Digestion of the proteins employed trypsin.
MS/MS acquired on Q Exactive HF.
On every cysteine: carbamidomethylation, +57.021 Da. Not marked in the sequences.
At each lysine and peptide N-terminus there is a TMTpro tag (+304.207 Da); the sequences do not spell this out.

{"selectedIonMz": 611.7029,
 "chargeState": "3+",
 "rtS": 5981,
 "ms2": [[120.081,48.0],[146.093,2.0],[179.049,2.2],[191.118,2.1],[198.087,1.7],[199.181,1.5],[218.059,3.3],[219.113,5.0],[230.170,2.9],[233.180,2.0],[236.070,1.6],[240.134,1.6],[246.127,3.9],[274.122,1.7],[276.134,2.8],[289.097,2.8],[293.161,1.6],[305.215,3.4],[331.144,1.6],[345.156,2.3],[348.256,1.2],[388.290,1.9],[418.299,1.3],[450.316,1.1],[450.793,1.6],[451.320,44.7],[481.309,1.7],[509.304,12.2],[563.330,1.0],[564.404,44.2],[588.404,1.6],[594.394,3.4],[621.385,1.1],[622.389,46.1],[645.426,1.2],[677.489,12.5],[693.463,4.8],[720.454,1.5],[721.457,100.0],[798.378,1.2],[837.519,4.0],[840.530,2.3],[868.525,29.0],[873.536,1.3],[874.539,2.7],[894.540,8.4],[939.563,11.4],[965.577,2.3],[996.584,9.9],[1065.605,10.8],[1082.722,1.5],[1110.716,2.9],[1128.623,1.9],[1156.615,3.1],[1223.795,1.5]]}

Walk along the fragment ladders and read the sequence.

For the precursor at m/z 611.7029 in charge state 3+, the neutral mass is 1832.087 Da.

y series read C-terminus first; origin at water plus a proton (19.018):
y1 451.320: +432.302 = K(+304.21)
y2 564.404: +113.084 = L/I
y3 677.489: +113.085 = L/I
y4 837.519: +160.030 = C(+57.02)
y5 894.540: +57.021 = G
y6 965.577: +71.037 = A
Difference between MH+ and the last y ion: 867.52 = a gap (residues unknown)

Reading from the N-terminal end, the b series starts at a proton (1.007):
b2 509.304: +508.297 = a mass that would fit F + G, after taking off the terminal +304.21
b3 622.389: +113.085 = L/I
b4 721.457: +99.068 = V
b5 868.525: +147.068 = F
b6 939.563: +71.038 = A
b7 996.584: +57.021 = G
b8 1156.615: +160.031 = C(+57.02)
From the last b ion to the whole peptide (MH+, less water): 658.47 = a gap (residues unknown)

Sequence with mass gaps: [508.297 Da]LVFAGCLLK. L = Leu or Ile.

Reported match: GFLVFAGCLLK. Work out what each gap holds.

The gap of 508.297 is [TMTpro]-GF, calculated 508.297.
Peptide mass: 1832.088 Da (calculated).

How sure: almost certain, 99%
Interpreted peaks:
- 451.320: y1
- 564.404: y2
- 677.489: y3
- 837.519: y4
- 894.540: y5
- 965.577: y6
- 509.304: b2
- 622.389: b3
- 721.457: b4
- 868.525: b5
- 939.563: b6
- 996.584: b7
- 1156.615: b8
- 481.309: a2
- 594.394: a3
- 693.463: a4
- 840.530: a5
- 1128.623: a8
- 191.118: internal FA-CO
- 218.059: internal GC
- 219.113: internal FA
- 246.127: internal CL-CO
- 274.122: internal CL
- 276.134: internal FAG
- 289.097: internal AGC
- 331.144: internal GCL
- 120.081: imm F
- 305.215: cleaved tag